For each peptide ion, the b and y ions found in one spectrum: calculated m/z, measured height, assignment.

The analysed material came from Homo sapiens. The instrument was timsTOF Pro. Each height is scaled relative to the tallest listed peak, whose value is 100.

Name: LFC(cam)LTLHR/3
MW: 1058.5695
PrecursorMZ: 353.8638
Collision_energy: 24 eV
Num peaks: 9
261.160 42 b2
263.658 36 y4(2+)
312.178 39 y2
320.200 38 y5(2+)
421.190 28 b3
425.262 58 y3
526.310 100 y4
639.394 86 y5
799.424 55 y6

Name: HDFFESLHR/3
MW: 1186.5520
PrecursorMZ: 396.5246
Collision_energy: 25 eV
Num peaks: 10
253.093 76 b2
312.178 68 y2
382.156 100 b6(2+)
400.162 57 b3
425.262 73 y3
512.294 51 y4
547.230 76 b4
641.337 65 y5
676.273 39 b5
763.305 24 b6

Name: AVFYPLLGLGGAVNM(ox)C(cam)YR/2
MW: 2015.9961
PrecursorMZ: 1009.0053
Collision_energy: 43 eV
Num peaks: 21
318.181 43 b3
338.182 32 y2
481.245 100 b4
498.213 44 y3
578.297 15 b5
645.248 33 y4
691.381 32 b6
759.291 36 y5
804.465 85 b7
858.360 28 y6
861.487 18 b8
929.397 13 y7
974.571 29 b9
986.418 35 y8
1031.592 13 b10
1043.440 48 y9
1156.524 14 y10
1213.545 30 y11
1326.629 22 y12
1536.766 34 y14
1699.829 7 y15

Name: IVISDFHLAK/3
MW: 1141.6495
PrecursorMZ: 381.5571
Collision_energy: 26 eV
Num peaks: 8
213.160 100 b2
331.234 62 y3
409.214 71 y7(2+)
468.293 88 y4
615.361 92 y5
730.388 27 y6
817.420 62 y7
930.504 9 y8

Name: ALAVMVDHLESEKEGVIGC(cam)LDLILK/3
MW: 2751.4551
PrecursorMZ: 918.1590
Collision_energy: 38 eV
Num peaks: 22
256.166 77 b3
260.197 31 y2
355.234 20 b4
466.268 38 y8(2+)
486.274 100 b5
601.392 30 y5
729.423 49 y13(2+)
776.887 79 b14(2+)
805.398 55 b15(2+)
854.932 66 b16(2+)
911.474 35 b17(2+)
931.528 32 y8
950.513 20 b9
1027.054 61 y18(2+)
1044.612 34 y9
1134.056 21 b21(2+)
1134.101 71 y20(2+)
1166.587 10 b11
1199.621 10 y21(2+)
1247.140 47 b23(2+)
1249.156 9 y22(2+)
1295.630 9 b12

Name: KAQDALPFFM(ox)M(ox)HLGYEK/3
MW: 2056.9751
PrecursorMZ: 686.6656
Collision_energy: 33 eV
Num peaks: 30
276.155 24 y2
328.198 31 b3
362.703 43 b7(2+)
373.695 33 y6(2+)
436.237 20 b8(2+)
439.219 19 y3
443.225 16 b4
447.213 24 y7(2+)
496.240 79 y4
514.262 20 b5
520.731 52 y8(2+)
594.265 37 y9(2+)
609.324 48 y5
627.346 100 b6
667.799 60 y10(2+)
716.325 45 y11(2+)
724.399 23 b7
725.336 45 b12(2+)
746.383 59 y6
772.867 19 y12(2+)
808.386 27 y13(2+)
871.467 38 b8
893.419 20 y7
929.929 36 y15(2+)
965.447 46 y16(2+)
1018.536 10 b9
1040.454 12 y8
1165.571 19 b10
1187.522 42 y9
1431.644 21 y11

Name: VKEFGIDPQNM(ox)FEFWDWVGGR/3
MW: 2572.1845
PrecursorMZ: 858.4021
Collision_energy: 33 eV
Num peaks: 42
232.140 24 y2
287.658 36 y5(2+)
289.162 18 y3
345.172 16 y6(2+)
357.213 32 b3
388.230 52 y4
438.212 37 y7(2+)
504.282 27 b4
507.766 15 b9(2+)
511.746 24 y8(2+)
564.788 21 b10(2+)
574.310 55 y5
638.306 31 b11(2+)
649.801 17 y10(2+)
674.387 43 b6
689.337 100 y6
711.840 13 b12(2+)
723.319 23 y11(2+)
776.361 44 b13(2+)
780.340 30 y12(2+)
789.414 44 b7
844.370 21 y13(2+)
849.895 30 b14(2+)
875.416 47 y7
886.467 11 b8
892.896 17 y14(2+)
942.935 25 b15(2+)
950.410 21 y15(2+)
1000.448 16 b16(2+)
1006.952 30 y16(2+)
1014.525 35 b9
1022.484 23 y8
1035.462 19 y17(2+)
1093.488 20 b17(2+)
1108.997 19 y18(2+)
1128.568 17 b10
1151.527 17 y9
1173.518 4 y19(2+)
1275.604 16 b11
1298.595 29 y10
1551.715 16 b13
1698.783 4 b14